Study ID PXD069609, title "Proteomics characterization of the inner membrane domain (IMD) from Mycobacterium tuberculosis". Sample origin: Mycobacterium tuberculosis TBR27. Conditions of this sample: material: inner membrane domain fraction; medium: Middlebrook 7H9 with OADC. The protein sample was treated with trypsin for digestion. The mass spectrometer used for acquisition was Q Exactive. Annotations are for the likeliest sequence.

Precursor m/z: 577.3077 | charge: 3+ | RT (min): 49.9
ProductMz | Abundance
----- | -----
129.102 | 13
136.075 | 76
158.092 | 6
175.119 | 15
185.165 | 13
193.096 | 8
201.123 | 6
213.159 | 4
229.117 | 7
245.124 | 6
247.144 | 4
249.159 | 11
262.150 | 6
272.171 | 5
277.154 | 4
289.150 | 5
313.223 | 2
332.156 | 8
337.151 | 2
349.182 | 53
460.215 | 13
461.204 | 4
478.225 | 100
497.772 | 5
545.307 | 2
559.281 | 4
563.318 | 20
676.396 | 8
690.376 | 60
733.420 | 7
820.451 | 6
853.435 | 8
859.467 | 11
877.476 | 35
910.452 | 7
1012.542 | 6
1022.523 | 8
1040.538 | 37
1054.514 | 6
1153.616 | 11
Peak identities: 175.119 [y1 +R] | 262.150 [y2 +S] | 349.182 [y3 +S] | 478.225 [y4 +E] | 289.150 [y5++ +V] | 690.376 [y6 +I] | 853.435 [y7 +Y] | 910.452 [y8 +G] | 1054.514 [y10 +GS] | 313.223 [b3 +KLA] | 563.318 [b5 +SY] | 676.396 [b6 +L] | 733.420 [b7 +G] | 820.451 [b8 +S] | 877.476 [b9 +G] | 1040.538 [b10 +Y] | 1153.616 [b11 +I] | 158.092 [y1-NH3] | 245.124 [y2-NH3] | 332.156 [y3-NH3] | 460.215 [y4-H2O] | 461.204 [y4-NH3] | 559.281 [y5-H2O] | 545.307 [b5-H2O] | 859.467 [b9-H2O] | 1022.523 [b10-H2O] | 1012.542 [a10] | 185.165 [IV-CO internal] | 201.123 [VE-CO internal] | 213.159 [IV internal] | 229.117 [VE internal] | 249.159 [YL-CO internal] | 277.154 [YL internal] | 136.075 [imm. Y]
Candidate peptides:
* KLASYLGSGYIVESSR 99%
Bonds covered: 12 of 15
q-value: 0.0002
Order not fixed by the main ion series: K1-A3, S4-Y5